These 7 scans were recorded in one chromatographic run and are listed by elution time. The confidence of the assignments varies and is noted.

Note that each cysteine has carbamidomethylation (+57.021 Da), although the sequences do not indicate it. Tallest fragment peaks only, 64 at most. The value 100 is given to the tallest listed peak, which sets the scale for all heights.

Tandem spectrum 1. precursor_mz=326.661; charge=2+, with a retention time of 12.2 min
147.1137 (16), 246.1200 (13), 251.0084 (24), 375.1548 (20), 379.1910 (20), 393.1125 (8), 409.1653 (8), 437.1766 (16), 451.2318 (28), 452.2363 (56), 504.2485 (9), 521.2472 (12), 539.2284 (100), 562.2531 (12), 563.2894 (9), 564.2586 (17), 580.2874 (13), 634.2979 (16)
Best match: unknown

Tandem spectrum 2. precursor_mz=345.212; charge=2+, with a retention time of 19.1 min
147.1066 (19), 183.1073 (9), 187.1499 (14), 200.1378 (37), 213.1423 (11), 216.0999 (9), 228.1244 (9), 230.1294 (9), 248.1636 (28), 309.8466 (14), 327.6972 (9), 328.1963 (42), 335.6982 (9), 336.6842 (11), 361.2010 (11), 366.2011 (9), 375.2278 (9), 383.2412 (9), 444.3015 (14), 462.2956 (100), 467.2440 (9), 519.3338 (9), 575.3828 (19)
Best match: not identified

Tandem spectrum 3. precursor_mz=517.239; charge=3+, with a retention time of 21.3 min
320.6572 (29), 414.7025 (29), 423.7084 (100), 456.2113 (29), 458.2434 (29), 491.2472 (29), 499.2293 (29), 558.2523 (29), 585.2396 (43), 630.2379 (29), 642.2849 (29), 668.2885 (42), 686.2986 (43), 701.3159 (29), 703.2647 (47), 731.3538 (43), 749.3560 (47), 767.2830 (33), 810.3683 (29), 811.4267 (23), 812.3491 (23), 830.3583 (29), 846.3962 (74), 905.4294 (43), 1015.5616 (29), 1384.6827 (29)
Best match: ESKEETPGTEWEK
How sure: tentative
Marked peaks: y7-H2O^2+ = 414.7025, y7^2+ = 423.7084, b4-H2O = 456.2113, b6-H2O = 686.2986, y6 = 749.3560, y7 = 846.3962

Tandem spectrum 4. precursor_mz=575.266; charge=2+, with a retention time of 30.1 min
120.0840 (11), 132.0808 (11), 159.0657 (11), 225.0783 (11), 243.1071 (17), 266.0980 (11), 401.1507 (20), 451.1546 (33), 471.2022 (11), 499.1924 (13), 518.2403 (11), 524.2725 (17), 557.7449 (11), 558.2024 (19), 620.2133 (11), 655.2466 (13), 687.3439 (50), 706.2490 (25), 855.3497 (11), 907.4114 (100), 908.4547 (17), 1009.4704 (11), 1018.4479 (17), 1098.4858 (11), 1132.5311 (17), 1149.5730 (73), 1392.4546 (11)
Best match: unidentified

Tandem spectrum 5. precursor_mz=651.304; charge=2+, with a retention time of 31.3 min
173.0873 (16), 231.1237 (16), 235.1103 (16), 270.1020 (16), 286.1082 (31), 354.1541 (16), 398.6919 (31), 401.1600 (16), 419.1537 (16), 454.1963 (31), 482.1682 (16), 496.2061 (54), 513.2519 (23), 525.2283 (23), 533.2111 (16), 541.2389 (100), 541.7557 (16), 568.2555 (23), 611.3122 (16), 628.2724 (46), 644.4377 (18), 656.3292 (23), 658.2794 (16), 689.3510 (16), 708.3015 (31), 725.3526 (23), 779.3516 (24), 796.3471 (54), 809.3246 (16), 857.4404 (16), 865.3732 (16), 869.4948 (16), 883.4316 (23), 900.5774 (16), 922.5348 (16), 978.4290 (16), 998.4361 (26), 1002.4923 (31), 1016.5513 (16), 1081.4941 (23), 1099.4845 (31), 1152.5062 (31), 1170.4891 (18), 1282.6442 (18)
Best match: QGAQQDPASDTAL
How sure: tentative
Marked peaks: b5-NH3 = 496.2061, b5 = 513.2519, b6 = 628.2724, y7-H2O = 656.3292, b7-NH3 = 708.3015, b8-NH3 = 779.3516, b8 = 796.3471, b9-H2O = 865.3732, b10 = 998.4361, b11 = 1099.4845, b12-H2O = 1152.5062, b12 = 1170.4891

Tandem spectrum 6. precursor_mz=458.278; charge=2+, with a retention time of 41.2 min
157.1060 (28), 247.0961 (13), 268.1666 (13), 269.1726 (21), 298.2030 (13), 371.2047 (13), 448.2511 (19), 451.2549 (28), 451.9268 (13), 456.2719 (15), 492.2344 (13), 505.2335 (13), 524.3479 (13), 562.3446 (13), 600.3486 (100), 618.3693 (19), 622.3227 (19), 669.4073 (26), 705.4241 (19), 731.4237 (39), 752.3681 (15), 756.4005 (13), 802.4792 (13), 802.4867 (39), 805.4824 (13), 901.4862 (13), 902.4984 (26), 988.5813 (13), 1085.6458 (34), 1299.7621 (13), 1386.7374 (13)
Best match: none found

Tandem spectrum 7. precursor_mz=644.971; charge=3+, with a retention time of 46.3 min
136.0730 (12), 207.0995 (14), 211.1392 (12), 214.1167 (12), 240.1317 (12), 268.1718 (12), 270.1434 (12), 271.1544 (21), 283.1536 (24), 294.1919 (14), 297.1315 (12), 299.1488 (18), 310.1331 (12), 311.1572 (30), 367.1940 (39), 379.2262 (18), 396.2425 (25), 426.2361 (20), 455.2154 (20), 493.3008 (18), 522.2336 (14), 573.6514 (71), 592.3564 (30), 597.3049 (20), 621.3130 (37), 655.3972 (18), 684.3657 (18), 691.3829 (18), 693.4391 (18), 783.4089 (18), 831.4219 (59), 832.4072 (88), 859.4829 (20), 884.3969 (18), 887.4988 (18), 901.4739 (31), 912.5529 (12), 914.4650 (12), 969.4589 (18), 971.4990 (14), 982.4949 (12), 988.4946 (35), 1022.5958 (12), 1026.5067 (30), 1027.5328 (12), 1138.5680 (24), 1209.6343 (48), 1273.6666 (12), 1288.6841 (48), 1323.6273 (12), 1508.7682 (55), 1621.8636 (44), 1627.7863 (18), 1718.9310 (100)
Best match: no confident match

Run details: Species sampled: Mus musculus. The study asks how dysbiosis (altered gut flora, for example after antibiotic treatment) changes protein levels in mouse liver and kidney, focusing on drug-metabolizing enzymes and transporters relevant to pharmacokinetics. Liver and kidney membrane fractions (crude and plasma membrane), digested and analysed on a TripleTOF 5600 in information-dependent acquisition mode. Recorded for this sample: material: kidney. Enzymatic digestion was performed using trypsin. Source instrument: TripleTOF 5600.